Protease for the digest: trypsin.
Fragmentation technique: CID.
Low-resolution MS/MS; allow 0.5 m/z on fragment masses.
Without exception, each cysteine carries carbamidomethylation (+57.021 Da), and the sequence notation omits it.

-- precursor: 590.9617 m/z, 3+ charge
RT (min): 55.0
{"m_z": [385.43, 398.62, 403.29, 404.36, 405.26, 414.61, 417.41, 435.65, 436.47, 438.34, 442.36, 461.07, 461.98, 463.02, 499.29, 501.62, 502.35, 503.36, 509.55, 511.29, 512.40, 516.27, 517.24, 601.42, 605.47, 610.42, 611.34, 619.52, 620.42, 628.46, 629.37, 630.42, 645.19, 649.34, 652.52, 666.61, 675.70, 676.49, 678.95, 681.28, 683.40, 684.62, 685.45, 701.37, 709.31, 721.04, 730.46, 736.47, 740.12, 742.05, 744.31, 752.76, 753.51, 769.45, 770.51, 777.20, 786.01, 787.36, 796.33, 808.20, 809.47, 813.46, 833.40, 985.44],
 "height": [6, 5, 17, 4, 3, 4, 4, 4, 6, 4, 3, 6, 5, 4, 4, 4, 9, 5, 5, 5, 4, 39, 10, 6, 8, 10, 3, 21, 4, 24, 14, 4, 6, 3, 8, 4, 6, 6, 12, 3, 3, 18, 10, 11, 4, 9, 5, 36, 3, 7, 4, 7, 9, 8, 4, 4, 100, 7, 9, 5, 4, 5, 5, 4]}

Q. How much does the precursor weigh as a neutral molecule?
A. A neutral mass of 1769.863 Da follows from (m/z − 1.00728) × 3.

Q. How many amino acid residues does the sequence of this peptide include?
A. A total of 18 residues.

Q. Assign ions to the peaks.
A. {"y4": 403.29, "y5": 516.27, "y6": 629.37, "y7": 730.46, "y8": 787.36, "b6": 610.42, "b7": 681.28, "b8": 796.33, "b13^2": 628.46, "y5-NH3": 499.29, "y8-H2O": 769.45, "b13-H2O^2": 619.52, "y4 M+1": 404.36, "y5 M+1": 517.24, "y6 M+1": 630.42}

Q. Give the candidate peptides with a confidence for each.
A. LGHNSTADSTGTLINGGR, probability 99%